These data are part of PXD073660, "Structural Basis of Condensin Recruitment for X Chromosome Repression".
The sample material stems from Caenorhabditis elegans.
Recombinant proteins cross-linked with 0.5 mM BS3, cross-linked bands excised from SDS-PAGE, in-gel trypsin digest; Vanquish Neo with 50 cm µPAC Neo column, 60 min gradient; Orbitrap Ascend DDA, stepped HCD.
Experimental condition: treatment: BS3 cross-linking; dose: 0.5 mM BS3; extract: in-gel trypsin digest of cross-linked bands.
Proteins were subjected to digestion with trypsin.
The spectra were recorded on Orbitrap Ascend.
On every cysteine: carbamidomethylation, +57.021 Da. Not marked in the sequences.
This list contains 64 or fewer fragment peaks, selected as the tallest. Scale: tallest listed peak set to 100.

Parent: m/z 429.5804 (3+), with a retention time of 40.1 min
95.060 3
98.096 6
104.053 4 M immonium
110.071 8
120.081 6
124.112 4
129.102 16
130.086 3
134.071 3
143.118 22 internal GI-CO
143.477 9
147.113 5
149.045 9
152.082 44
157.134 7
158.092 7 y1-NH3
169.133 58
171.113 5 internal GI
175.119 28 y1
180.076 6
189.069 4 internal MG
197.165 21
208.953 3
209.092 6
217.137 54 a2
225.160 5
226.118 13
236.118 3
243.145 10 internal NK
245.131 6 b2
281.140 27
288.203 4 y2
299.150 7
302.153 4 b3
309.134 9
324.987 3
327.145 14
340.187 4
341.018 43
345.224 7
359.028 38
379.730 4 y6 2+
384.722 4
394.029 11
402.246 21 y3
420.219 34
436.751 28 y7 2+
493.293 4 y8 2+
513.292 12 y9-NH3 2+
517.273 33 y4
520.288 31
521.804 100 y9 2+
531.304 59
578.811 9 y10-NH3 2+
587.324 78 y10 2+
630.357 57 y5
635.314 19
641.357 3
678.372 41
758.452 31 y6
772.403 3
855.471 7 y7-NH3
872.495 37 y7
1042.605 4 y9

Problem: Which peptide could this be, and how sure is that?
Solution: IMGINKLDNIR
Assignment confidence: near certain

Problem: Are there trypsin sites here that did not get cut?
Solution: 1 in total, after K6.

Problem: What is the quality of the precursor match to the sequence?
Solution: The m/z calculates to 429.5798, so the error is +1.3 ppm.

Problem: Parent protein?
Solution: Mitotic chromosome and X-chromosome-associated protein mix-1 (mix-1, Q09591), residues 48 to 58.